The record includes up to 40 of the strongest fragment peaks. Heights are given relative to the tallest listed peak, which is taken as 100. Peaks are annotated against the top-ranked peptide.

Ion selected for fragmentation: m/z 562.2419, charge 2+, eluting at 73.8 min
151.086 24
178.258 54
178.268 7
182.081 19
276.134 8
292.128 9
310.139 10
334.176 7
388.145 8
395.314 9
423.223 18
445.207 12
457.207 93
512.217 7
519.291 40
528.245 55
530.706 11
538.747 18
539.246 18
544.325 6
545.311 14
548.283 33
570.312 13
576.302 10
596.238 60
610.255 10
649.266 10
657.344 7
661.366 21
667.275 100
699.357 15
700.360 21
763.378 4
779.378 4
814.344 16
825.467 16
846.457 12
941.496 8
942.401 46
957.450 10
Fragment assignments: 182.081: y1, 276.134: internal FQ, 292.128: y2-18, 310.139: y2, 457.207: y3, 528.245: y4, 596.238: b5, 649.266: b6-18, 667.275: b6, 814.344: b7, 942.401: b8
Proposed sequence: GLM(ox)DYAFQY (confidence 99%)
Calculated mass: 1122.4692 Da
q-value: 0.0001
Source protein: Procathepsin L (CTSL, P07711)
Protein positions: 181-189
Precursor neutral mass: 1122.469 Da
Residues the ladder does not order: G1-Y5

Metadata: Biological source: Homo sapiens. Sample details: material: brain tumor tissue; clinical group: medulloblastoma; extract: HLA class I immunoprecipitation (W6/32). The experiment did not involve protease digestion of the sample. Tandem mass spectra were obtained on Orbitrap Fusion Lumos by means of CID fragmentation.